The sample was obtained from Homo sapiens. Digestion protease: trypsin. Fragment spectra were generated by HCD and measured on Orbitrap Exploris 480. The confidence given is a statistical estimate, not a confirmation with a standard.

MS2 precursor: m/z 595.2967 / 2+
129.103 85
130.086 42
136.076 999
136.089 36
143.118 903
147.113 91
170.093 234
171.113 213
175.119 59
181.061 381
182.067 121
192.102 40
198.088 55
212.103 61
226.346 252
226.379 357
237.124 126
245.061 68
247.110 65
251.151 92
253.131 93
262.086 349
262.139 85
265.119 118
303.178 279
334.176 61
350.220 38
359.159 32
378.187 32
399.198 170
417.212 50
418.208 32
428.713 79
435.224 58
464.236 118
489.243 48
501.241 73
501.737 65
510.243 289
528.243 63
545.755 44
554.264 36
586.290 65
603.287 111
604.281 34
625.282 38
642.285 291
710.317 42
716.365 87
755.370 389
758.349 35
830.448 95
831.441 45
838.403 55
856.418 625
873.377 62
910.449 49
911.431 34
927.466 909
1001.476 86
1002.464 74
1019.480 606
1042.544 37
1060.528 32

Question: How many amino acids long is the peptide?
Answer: 10 amino acid residues.

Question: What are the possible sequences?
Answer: GIYTLNEHDK, very high

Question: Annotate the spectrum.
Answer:
y1-H2O	129.10
y1-NH3	130.09
Y immonium	136.08
a2	143.12
y1	147.11
b2	171.11
internal YT-CO	237.12
y2	262.14
internal YT	265.12
b3	334.18
y6²⁺	378.19
y3	399.20
b4-H2O	417.21
y7²⁺	428.71
b4	435.22
y8-H2O²⁺	501.24
y8²⁺	510.24
y4	528.24
prec-H2O²⁺	586.29
y5	642.29
y6	755.37
y7-H2O	838.40
y7	856.42
b8-H2O	910.45
b8-NH3	911.43
y8-H2O	1001.48
y8	1019.48